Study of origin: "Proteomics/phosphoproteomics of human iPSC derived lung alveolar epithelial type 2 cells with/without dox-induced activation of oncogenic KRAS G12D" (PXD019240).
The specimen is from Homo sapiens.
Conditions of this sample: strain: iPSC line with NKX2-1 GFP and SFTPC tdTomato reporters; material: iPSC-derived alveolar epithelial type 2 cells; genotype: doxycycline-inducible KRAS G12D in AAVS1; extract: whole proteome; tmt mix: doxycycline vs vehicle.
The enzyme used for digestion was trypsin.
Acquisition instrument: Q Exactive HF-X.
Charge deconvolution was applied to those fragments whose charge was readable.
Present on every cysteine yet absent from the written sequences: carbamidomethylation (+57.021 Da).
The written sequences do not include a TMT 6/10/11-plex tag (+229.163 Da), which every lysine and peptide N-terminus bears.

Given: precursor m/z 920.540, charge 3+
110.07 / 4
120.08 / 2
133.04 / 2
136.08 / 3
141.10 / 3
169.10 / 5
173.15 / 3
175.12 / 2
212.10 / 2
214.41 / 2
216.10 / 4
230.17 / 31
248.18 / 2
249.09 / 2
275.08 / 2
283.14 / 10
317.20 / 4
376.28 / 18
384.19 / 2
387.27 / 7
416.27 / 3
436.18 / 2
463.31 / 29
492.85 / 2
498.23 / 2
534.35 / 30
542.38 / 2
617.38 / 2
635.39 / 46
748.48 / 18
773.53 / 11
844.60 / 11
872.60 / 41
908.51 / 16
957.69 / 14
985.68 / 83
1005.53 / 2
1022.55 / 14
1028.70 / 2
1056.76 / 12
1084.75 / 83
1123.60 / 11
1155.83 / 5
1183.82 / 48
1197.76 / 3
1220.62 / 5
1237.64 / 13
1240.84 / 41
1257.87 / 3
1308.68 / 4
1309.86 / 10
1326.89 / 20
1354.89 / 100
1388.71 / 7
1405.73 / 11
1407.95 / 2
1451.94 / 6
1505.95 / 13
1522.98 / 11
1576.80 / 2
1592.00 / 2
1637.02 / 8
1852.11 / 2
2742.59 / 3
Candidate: SVKVIVVGNPANTNCLTASK (high, 99%)
Modifications: only the fixed ones
Chemical formula: C112[13C]12H214N29[15N]3O35S
Monoisotopic mass: 2758.5984 Da
Intensity explained: 94%
Bond coverage: 19 of 19
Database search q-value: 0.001
Protein: Malate dehydrogenase, cytoplasmic (MDH1, P40925)
Residues: 123-142
Fragment ions:
110.07 / 4 "unknown"
120.08 / 2 "unknown"
133.04 / 2 "immonium C(cam)"
136.08 / 3 "unknown"
141.10 / 3 "PA-CO internal"
169.10 / 5 "PA internal"
173.15 / 3 "unknown"
175.12 / 2 "unknown"
212.10 / 2 "NP internal"
214.41 / 2 "unknown"
216.10 / 4 "NT internal"
230.17 / 31 "whole tag"
248.18 / 2 "unknown"
249.09 / 2 "unknown"
275.08 / 2 "NC internal"
283.14 / 10 "NPA internal"
317.20 / 4 "b1"
376.28 / 18 "y1"
384.19 / 2 "PANT internal"
387.27 / 7 "b3²⁺"
416.27 / 3 "b2"
436.18 / 2 "unknown"
463.31 / 29 "y2"
492.85 / 2 "unknown"
498.23 / 2 "PANTN internal"
534.35 / 30 "y3"
542.38 / 2 "unknown"
617.38 / 2 "y4-H2O"
635.39 / 46 "y4"
748.48 / 18 "y5"
773.53 / 11 "b3"
844.60 / 11 "a4"
872.60 / 41 "b4"
908.51 / 16 "y6"
957.69 / 14 "a5"
985.68 / 83 "b5"
1005.53 / 2 "y7-NH3"
1022.55 / 14 "y7"
1028.70 / 2 "unknown"
1056.76 / 12 "a6"
1084.75 / 83 "b6"
1123.60 / 11 "y8"
1155.83 / 5 "a7"
1183.82 / 48 "b7"
1197.76 / 3 "unknown"
1220.62 / 5 "y9-NH3"
1237.64 / 13 "y9"
1240.84 / 41 "b8"
1257.87 / 3 "unknown"
1308.68 / 4 "y10"
1309.86 / 10 "unknown"
1326.89 / 20 "a9"
1354.89 / 100 "b9"
1388.71 / 7 "y11-NH3"
1405.73 / 11 "y11"
1407.95 / 2 "unknown"
1451.94 / 6 "b10"
1505.95 / 13 "b11-NH3"
1522.98 / 11 "b11"
1576.80 / 2 "y13"
1592.00 / 2 "unknown"
1637.02 / 8 "b12"
1852.11 / 2 "b14"
2742.59 / 3 "unknown"